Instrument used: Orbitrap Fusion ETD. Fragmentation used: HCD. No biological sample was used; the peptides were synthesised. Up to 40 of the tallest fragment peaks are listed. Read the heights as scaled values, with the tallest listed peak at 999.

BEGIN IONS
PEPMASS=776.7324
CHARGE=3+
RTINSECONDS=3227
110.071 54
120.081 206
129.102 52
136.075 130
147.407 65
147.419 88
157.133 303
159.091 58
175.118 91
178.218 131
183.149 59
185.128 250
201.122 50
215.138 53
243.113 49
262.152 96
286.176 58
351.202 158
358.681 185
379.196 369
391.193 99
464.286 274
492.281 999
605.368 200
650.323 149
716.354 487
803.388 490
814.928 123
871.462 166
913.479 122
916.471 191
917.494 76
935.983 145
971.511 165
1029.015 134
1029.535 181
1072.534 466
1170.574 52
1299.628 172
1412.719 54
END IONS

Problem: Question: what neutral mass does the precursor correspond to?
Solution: Take the m/z, subtract 1.00728, multiply what remains by 3, and you get 2327.175 Da.

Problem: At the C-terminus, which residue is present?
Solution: Arginine, R.

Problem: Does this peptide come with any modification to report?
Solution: Modifications to report: none.

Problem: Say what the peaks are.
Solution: 157.133 = a2; 159.091 = imm W; 175.118 = y1; 185.128 = b2; 201.122 = int(LS); 262.152 = y2; 358.681 = y6²⁺; 391.193 = y3; 650.323 = b12²⁺; 716.354 = y6; 803.388 = y7; 814.928 = y14²⁺; 871.462 = y15²⁺; 913.479 = b9; 916.471 = y8; 935.983 = y16²⁺; 971.511 = y17²⁺; 1029.015 = y18²⁺; 1072.534 = y19²⁺; 1170.574 = b11; 1299.628 = b12; 1412.719 = b13

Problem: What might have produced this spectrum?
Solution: ALSDAELGRWAELLSPLDESR (99%)

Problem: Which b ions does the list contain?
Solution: b2, b9, b11, b12 and b13.

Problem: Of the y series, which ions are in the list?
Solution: y1, y2, y3, y6, y7, y8, y14, y15, y16, y17, y18 and y19.